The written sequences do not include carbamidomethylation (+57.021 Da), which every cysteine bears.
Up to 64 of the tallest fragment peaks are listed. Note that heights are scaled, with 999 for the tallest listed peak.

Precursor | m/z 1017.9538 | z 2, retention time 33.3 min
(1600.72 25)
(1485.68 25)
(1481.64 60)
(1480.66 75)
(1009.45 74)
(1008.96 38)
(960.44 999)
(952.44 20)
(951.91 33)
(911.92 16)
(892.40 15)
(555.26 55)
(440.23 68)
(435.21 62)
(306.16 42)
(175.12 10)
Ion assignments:
175.12: y1
306.16: y2
435.21: y3
440.23: b4
555.26: b5
892.40: y7
911.92: y15++
951.91: y16-NH3++
960.44: y16++
1008.96: precursor-H2O++
1009.45: precursor-NH3++
1480.66: y12
1485.68: b13
1600.72: b14
Best hit: DPARDPQYAENEVDEMR 0.99
Mods: none
Chemical formula: C83H127N25O33S
Theoretical neutral mass: 2033.8749 Da
Precursor mass error: +8.9 ppm
Bonds covered: 9 of 16
Source protein: Cytoplasmic dynein 2 light intermediate chain 1 (DYNC2LI1, Q8TCX1)
Residues: 310-326
Protein's organism: Homo sapiens
Precursor neutral mass: 2033.893 Da
Order not fixed by the main ion series: A3-R4, P6-E10, N11-V13

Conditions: The sample was sourced from Homo sapiens. Peptides were produced with trypsin as the protease. Note that fragmentation was by HCD.